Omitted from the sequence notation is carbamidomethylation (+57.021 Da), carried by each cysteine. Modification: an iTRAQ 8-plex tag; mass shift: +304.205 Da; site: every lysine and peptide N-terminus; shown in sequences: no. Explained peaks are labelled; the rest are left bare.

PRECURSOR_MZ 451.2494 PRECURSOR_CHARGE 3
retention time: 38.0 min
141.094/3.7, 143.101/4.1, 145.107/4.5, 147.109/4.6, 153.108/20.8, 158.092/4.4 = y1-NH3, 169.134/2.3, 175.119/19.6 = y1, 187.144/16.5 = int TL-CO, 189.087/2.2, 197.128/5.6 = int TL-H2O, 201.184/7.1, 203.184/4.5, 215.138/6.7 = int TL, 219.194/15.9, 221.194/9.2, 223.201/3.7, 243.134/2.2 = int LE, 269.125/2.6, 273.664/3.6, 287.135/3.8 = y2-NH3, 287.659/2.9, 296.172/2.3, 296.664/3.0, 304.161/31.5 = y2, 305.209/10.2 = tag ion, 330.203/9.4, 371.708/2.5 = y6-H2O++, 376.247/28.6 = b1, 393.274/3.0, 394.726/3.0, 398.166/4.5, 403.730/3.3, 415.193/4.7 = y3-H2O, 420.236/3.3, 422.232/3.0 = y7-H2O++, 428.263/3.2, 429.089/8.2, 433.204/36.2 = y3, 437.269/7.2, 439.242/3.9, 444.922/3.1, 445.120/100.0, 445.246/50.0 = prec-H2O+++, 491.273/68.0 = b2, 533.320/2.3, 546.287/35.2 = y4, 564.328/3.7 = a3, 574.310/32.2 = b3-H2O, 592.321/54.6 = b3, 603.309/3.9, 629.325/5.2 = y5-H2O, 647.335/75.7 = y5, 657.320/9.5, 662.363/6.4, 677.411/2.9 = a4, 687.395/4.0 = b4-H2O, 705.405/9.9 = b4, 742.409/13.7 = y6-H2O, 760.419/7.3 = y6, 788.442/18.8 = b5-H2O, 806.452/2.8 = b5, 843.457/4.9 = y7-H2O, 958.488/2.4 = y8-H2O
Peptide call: ADTLTLEER
Conf.: 99%
Not ruled out: none in contention
Calculated monoisotopic mass: 1350.7298 Da | Precursor error: -2.5 ppm | Neutral mass: 1350.726 Da | Residues the ladder does not order: none

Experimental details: Source organism: Rattus rattus. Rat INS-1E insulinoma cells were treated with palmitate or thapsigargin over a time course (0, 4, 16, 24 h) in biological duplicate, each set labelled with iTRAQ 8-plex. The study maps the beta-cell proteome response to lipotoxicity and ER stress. The sample: material: INS-1E insulinoma cells; strain: INS-1E. Enzyme: trypsin. Measured on LTQ Orbitrap Velos (HCD).